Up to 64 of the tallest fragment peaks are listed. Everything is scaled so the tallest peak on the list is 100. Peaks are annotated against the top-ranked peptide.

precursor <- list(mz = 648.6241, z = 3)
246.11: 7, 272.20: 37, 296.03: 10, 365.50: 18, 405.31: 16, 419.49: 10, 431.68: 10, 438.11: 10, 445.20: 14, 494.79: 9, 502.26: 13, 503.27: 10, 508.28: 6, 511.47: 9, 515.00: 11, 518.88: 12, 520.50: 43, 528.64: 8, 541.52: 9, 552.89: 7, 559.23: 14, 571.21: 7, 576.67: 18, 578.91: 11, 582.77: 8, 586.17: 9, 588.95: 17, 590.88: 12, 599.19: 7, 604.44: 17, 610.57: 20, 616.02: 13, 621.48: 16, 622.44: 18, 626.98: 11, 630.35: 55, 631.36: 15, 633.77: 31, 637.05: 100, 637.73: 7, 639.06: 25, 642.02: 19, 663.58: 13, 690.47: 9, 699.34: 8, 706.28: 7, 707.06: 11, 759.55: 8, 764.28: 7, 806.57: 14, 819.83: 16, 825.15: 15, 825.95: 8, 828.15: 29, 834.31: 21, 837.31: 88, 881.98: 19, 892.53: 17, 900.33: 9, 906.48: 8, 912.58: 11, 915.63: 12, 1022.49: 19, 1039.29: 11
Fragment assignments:
b13++ 837.31
y8++ 520.50
y2 272.20
y13++ 834.31
b10++ 642.02
y7 892.53
y14++ 915.63
y8 1039.29
y14-H2O++ 906.48
b11-H2O++ 706.28
Putative peptide: NYDYHLVFETM(+15.99)NEPR
Reliability: very likely
Modifications: oxidation on M11 | Elemental formula: C86H122N22O28S | Monoisotopic mass: 1942.8520 Da | Precursor mass error: -0.8 ppm | Explained intensity: 24% | Protein: Endoglucanase (SAMN02745229_01123, A0A1M5WR76) | Protein positions: 180-194 | Observed mass: 1942.850 Da

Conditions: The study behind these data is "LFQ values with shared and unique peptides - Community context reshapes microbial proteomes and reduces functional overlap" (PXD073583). Cell pellets sonicated, proteins separated by SDS-PAGE with in-gel digestion, or S-Trap plus basic pH reversed-phase fractionation for pairwise pellets; supernatants enriched with StrataClean beads then gel. C18 nanoLC, CID data-dependent MS/MS on LTQ Orbitrap, Velos Pro or Elite. Sample details: medium: YCFA medium. The protease used was trypsin. For these spectra the fragmentation method was CID. MS2 resolution: low (0.5 m/z tolerance).